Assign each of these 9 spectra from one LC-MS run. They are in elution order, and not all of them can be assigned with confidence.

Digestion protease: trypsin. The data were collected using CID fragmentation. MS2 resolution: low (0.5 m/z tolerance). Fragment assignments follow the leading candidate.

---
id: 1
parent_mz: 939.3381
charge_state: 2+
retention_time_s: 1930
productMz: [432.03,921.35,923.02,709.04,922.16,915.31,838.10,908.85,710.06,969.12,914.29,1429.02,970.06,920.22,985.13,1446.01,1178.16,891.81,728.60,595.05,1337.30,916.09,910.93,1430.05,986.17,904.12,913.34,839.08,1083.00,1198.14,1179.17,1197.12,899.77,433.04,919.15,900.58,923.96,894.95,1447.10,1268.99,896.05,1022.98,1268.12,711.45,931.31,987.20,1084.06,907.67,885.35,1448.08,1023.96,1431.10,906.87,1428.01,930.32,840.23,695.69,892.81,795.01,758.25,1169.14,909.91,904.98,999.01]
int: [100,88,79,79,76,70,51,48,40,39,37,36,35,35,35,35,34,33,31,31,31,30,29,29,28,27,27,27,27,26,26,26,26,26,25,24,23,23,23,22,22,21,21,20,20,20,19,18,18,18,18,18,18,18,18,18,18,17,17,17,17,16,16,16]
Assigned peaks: y3 (432.03), y4 (595.05), y5 (709.04), y6 (838.10), y7 (969.12), y9 (1197.12), y12^2 (758.25), b7 (795.01), b10 (1169.14), b9-NH3 (1022.98), prec-H2O^2 (930.32), y3 iso1 (433.04), y5 iso1 (710.06), y6 iso1 (839.08)
Putative peptide: SC(cam)DSC(cam)ANNMENYC(cam)PR
Est. probability: 99%
Modifications: carbamidomethylation on C2, carbamidomethylation on C5 and carbamidomethylation on C13; Theoretical neutral mass: 1876.6597 Da

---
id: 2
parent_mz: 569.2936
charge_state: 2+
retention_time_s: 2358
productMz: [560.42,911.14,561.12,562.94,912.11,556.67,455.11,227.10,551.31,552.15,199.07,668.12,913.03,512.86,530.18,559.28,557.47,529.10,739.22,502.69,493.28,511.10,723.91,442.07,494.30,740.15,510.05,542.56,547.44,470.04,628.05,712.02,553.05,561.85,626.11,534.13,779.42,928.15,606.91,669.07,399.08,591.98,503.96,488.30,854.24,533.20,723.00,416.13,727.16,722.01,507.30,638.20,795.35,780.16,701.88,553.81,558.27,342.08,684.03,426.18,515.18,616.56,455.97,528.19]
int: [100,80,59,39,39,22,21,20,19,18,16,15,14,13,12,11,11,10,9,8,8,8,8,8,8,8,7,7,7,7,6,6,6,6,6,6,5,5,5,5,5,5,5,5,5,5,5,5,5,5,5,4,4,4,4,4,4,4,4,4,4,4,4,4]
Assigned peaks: y4 (510.05), y6 (668.12), y7 (739.22), y8 (854.24), y9 (911.14), y10^2 (512.86), b2 (227.10), b4 (399.08), b5 (470.04), a2 (199.07), a6 (529.10), prec-H2O^2 (560.42), prec-NH3^2 (561.12), y6 iso1 (669.07), y9 iso1 (912.11)
Putative peptide: LLGDASASFEK
Est. probability: 70%
Next best: LIGDASASFEK, probability 25%

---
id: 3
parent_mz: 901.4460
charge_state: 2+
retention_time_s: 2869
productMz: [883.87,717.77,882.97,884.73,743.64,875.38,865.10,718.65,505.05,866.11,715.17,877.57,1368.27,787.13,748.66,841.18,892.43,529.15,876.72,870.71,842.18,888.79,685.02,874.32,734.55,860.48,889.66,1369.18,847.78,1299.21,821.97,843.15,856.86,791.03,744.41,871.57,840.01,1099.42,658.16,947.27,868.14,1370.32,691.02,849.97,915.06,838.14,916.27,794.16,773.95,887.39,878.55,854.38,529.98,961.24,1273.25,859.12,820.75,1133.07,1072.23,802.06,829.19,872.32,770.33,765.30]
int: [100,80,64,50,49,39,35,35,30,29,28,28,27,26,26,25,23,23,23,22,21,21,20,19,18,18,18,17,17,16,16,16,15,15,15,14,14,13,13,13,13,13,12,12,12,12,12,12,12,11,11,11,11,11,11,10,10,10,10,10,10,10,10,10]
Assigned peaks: y5 (529.15), y6 (658.16), b8 (887.39), y7-NH3 (770.33), prec-H2O^2 (892.43), y5 iso1 (529.98)
Putative peptide: IEDVTDTLQEEGPVTR
Est. probability: 90%
Modifications: none; Theoretical neutral mass: 1800.8741 Da

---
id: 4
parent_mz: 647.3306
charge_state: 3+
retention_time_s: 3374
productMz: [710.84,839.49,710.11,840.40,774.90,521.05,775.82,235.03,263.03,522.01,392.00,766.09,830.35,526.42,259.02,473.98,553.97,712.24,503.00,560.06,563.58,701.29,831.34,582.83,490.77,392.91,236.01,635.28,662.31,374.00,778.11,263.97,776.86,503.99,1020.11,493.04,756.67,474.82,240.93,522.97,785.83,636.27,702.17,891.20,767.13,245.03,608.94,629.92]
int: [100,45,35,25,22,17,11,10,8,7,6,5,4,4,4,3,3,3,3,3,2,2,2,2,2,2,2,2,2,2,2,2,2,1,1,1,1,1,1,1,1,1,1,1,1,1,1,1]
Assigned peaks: y10^2 (490.77), y11^2 (526.42), y12^2 (582.83), y15^2 (710.84), y15^3 (473.98), y16^2 (774.90), y17^2 (839.49), y17^3 (560.06), b2 (263.03), b3 (392.00), b4 (521.05), y15-H2O^2 (701.29), y17-H2O^2 (830.35), b4-H2O (503.00), a2 (235.03), b3 iso1 (392.91), b4 iso1 (522.01)
Putative peptide: DFEEPGTLAPTGLHLGGTK
Est. probability: 90%
Modifications: none; Theoretical neutral mass: 1938.9687 Da

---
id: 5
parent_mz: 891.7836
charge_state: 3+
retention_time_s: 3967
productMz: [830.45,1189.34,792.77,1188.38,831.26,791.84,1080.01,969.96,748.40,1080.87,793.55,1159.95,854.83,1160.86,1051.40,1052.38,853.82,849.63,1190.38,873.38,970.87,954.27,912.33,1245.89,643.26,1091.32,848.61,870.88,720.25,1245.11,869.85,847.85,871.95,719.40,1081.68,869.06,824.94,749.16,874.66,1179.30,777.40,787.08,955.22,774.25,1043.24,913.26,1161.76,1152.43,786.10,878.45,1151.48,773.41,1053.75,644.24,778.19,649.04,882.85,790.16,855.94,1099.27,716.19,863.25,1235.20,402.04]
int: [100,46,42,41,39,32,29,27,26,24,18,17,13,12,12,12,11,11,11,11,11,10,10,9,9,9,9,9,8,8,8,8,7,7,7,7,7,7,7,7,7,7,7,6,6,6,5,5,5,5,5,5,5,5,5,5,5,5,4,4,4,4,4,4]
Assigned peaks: y7 (643.26), y14^2 (720.25), y15^2 (748.40), y17^2 (848.61), y18^2 (912.33), y19^2 (969.96), y20^2 (1051.40), y21^2 (1080.01), y22^2 (1159.95), y23^2 (1188.38), y23^3 (792.77), y24^2 (1245.11), y24^3 (830.45), b23^2 (1179.30), b15^2 or y16^2 (791.84), y7 iso1 (644.24)
Putative peptide: LAIGC(cam)GYDQISGPSYHPVDGVLGLGK
Est. probability: 99%
Modifications: carbamidomethylation on C5; Theoretical neutral mass: 2672.3268 Da

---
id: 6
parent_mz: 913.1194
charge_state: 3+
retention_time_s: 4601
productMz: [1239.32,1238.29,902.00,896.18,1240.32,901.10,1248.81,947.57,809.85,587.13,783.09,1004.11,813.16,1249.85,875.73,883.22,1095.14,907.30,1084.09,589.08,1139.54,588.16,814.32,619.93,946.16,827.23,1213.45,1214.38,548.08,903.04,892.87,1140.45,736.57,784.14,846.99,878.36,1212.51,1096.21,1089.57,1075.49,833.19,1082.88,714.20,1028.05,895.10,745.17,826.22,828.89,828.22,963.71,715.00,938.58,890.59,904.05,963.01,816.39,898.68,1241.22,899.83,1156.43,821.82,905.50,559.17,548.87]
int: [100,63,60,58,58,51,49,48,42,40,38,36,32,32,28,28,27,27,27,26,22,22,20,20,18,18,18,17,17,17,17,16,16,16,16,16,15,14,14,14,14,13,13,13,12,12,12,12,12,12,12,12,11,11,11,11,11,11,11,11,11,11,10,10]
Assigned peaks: y4 (589.08), y6 (883.22), y12^2 (783.09), y13^2 (846.99), y15^2 (947.57), y16^2 (1004.11), y19^2 (1139.54), y21^2 (1248.81), b11^2 (587.13), b15^2 (821.82), b7-NH3 (714.20), prec-H2O^3 (907.30)
Putative peptide: QIAFTGLLSNKPEENPDFFNWNR
Est. probability: 99%
Modifications: none; Theoretical neutral mass: 2736.3296 Da

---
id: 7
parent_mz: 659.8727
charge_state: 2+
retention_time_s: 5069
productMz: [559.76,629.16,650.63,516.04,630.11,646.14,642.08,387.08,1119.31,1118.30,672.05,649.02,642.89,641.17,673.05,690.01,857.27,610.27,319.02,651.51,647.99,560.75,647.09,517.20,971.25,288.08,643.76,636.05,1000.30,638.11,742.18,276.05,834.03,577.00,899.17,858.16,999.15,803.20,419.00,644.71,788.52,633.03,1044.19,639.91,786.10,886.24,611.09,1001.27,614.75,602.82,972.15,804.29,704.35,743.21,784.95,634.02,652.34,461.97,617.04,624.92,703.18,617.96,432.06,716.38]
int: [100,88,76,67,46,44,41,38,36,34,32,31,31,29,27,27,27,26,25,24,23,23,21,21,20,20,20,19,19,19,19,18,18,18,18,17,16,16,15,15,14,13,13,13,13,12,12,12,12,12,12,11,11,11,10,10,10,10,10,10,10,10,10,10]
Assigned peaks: y2 (288.08), y3 (387.08), y4 (516.04), y5 (629.16), y6 (742.18), y7 (857.27), y8 (971.25), y9 (1118.30), y9^2 (559.76), y10^2 (610.27), b4 (461.97), b5 (577.00), b6 (690.01), b7 (803.20), b6-H2O (672.05), b7-NH3 (786.10), prec-H2O^2 (650.63), y4 iso1 (517.20), y5 iso1 (630.11), y6 iso1 (743.21), y7 iso1 (858.16), y8 iso1 (972.15)
Putative peptide: VTFNDILEVLR
Est. probability: 99%
Modifications: none; Theoretical neutral mass: 1317.7293 Da

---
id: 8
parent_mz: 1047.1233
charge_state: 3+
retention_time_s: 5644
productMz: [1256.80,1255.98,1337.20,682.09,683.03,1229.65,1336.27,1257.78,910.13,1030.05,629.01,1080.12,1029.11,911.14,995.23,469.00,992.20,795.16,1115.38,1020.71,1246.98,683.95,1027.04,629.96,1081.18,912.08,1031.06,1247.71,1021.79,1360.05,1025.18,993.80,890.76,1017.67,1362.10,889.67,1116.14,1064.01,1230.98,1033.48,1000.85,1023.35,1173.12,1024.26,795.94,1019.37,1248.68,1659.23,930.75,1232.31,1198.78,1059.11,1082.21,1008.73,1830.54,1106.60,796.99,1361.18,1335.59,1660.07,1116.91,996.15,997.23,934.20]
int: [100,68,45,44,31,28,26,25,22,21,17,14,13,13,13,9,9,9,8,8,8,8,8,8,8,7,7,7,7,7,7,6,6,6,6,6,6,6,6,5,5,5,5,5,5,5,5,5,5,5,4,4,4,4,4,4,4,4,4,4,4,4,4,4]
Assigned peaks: y5 (682.09), y6 (795.16), y7 (910.13), y8 (1023.35), y16^2 (890.76), y22^2 (1255.98), y23^2 (1336.27), b4 (469.00), b5 (629.01), b17^2 (995.23), b18^2 (1030.05), b20^2 (1115.38), b22^2 (1229.65), y18-H2O^2 (1019.37), y22-H2O^2 (1246.98), b5 iso1 (629.96), y7 iso1 (911.14)
Putative peptide: (pyro)-QEVEC(cam)PDDQYILDAAEEAGIDLPYSC(cam)R
Est. probability: 90%
Modifications: cyclisation to pyroglutamate on the N-terminus, carbamidomethylation on C5 and carbamidomethylation on C26; Theoretical neutral mass: 3138.3434 Da

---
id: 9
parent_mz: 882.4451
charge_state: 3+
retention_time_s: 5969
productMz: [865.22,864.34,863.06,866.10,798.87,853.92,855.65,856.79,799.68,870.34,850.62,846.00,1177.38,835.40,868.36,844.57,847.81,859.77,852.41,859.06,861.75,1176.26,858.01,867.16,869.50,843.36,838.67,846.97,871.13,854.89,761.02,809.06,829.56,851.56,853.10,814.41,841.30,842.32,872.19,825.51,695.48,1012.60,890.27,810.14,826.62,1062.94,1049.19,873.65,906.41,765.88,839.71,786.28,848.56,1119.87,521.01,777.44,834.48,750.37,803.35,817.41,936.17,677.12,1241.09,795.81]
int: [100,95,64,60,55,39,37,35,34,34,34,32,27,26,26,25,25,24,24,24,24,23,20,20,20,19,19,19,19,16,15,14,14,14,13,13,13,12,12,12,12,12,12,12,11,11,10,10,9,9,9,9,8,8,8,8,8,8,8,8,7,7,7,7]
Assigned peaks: y7 (865.22), b17^2 (798.87), b18^2 (855.65), b21^2 (1012.60), b22^2 (1062.94), b10-H2O (868.36), b25-H2O^2 (1241.09), y7 iso1 (866.10)
Putative peptide: NSGMADGGPVAANINNLLAGWTQVFK
Est. probability: 90%
Modifications: none; Theoretical neutral mass: 2644.3068 Da